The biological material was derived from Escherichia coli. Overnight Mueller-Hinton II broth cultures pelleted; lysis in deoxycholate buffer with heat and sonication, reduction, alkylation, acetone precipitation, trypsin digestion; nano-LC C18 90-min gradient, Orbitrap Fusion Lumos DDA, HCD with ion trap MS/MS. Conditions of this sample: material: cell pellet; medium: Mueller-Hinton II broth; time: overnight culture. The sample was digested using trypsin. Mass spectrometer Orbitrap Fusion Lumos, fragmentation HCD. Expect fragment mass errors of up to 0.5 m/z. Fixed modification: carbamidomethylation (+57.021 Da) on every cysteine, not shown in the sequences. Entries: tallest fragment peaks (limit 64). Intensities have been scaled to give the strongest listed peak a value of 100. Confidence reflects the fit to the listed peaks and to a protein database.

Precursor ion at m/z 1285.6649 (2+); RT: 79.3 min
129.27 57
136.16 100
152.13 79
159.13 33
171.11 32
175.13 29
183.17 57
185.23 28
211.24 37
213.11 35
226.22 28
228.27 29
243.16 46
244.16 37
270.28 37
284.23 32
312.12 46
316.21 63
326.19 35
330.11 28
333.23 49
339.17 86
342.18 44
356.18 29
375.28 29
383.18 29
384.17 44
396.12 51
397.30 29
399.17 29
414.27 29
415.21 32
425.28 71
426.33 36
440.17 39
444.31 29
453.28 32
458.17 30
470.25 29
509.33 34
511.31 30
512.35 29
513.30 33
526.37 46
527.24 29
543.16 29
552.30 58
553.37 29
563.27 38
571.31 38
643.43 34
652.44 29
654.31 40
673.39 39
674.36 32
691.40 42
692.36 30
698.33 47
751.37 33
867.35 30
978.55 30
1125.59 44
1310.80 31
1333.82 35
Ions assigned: 333.23 (y2), 563.27 (y4), 691.40 (y5), 978.55 (y8), 1333.82 (y12), 316.21 (b4), 526.37 (b6), 654.31 (b7), 867.35 (b9), 444.31 (y3-18), 509.33 (b6-17), 751.37 (b8-17), 159.13 (imm W)
Top candidate: SGGNPLQNVLGSLGGLQSSIQTEWK [90%]
Elemental formula: C111H180N32O38
Calculated monoisotopic mass: 2569.3136 Da
Matched intensity: 20%
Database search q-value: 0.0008
Protein: Uncharacterized protein YggN (yggN, P0ADT1)
Protein positions: 183-207
Species: Escherichia coli
Precursor neutral mass: 2569.315 Da
Order not shown by the fragments: S1-N4, P5-L6, N8-V9, L10-L13, G14-Q17, S18-I20, T22-E23, W24-K25